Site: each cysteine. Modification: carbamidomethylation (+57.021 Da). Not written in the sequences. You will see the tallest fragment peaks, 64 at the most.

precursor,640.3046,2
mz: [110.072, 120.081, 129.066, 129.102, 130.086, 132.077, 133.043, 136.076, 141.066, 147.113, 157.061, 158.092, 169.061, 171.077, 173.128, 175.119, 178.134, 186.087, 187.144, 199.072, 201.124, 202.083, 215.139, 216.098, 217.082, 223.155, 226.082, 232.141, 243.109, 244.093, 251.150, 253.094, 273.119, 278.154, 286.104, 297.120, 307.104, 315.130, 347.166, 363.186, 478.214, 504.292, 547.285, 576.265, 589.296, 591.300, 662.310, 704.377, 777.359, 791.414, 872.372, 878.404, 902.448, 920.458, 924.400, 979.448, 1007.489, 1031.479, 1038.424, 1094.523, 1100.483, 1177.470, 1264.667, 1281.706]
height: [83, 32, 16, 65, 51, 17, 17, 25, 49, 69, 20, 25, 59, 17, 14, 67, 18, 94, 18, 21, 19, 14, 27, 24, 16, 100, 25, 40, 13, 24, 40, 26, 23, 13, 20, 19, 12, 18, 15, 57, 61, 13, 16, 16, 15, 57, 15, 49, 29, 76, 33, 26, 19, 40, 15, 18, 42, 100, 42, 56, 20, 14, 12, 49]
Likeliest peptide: ANSSESLLDSEK (almost certain)
Mods: none
Chemical formula: C51H86N14O24
Mass error: +0.6 ppm
Explained intensity: 39%
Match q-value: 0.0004
Residues the ladder does not order: A1-N2, S10-E11
Peak identities:
129.10 y1-H2O
130.09 y1-NH3
147.11 y1
158.09 a2
169.06 b2-NH3
186.09 b2
273.12 b3
363.19 y3
478.21 y4
591.30 y5
704.38 y6
791.41 y7
902.45 y8-H2O
920.46 y8
1007.49 y9
1094.52 y10

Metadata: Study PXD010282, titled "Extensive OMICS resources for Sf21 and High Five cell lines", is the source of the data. The study's record names Spodoptera frugiperda and Trichoplusia ni. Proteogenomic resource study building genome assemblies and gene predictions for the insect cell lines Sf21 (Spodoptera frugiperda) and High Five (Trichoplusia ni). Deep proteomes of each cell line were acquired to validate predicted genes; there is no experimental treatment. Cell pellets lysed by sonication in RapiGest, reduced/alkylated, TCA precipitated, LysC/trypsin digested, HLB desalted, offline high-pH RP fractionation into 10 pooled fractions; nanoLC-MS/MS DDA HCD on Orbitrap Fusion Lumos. Recorded for this sample: strain: Sf21; material: cells; extract: tryptic peptides, high pH reversed-phase prefractionated; method: MaxQuant Andromeda peak list, HCD FTMS. The peptides come from proteins digested with trypsin. Where isotope peaks gave a fragment's charge, it was converted to its singly charged m/z.